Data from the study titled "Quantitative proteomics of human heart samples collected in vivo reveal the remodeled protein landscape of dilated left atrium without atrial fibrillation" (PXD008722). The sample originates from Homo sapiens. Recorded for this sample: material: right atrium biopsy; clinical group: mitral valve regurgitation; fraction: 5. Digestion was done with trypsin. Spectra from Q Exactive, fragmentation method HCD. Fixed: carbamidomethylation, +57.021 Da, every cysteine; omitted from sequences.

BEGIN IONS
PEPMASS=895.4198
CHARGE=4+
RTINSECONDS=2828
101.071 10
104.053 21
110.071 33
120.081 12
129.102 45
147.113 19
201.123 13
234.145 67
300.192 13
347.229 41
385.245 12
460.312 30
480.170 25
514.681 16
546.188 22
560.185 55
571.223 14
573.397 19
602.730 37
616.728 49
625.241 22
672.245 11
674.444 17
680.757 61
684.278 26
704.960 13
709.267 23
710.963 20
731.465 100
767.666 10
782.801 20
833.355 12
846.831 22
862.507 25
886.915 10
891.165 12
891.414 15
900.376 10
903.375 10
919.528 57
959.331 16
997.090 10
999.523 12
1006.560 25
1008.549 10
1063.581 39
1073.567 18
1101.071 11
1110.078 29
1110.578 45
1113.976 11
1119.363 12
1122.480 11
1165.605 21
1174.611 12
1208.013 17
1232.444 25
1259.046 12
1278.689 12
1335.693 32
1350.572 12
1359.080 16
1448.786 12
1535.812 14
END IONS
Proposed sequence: KECEHCDCLQGFQLTHSLGGGTGSGMGTLLISK
Posterior probability: 99%
PTMs: only the fixed ones; Monoisotopic mass: 3577.6422 Da; Error: +2.2 ppm; Intensity explained: 82%; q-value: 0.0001; From protein: Tubulin beta-6 chain (TUBB6, Q9BUF5); Position in protein: 122-154; Stretches of unproven order: K1-H5, C6-D7, T15-H16
Labelled peaks:
- 101.071: immonium Q
- 104.053: immonium M
- 110.071: immonium H
- 120.081: immonium F
- 129.102: y1-18
- 147.113: y1
- 201.123: int(SL)
- 234.145: y2
- 347.229: y3
- 385.245: int(GTLL)
- 460.312: y4
- 480.170: b7^2
- 560.185: b8^2
- 573.397: y5
- 616.728: b9^2
- 672.245: b10-17^2
- 674.444: y6
- 680.757: b10^2
- 684.278: b5
- 709.267: b11^2
- 710.963: b17^3
- 731.465: y7
- 767.666: b19^3
- 782.801: b12^2
- 846.831: b13^2
- 862.507: y8
- 891.165: prec-17^4
- 891.414: prec-17^4+i
- 903.375: b14^2
- 919.528: y9
- 959.331: b7
- 999.523: y21-17^2
- 1006.560: y10
- 1063.581: y11
- 1101.071: y23-18^2
- 1110.078: y23^2
- 1110.578: y23^2+i
- 1113.976: b18-17^2
- 1119.363: b8
- 1122.480: b18^2
- 1208.013: b21^2
- 1232.444: b9
- 1335.693: y15
- 1350.572: b25-17^2
- 1359.080: b25^2
- 1448.786: y16
- 1535.812: y17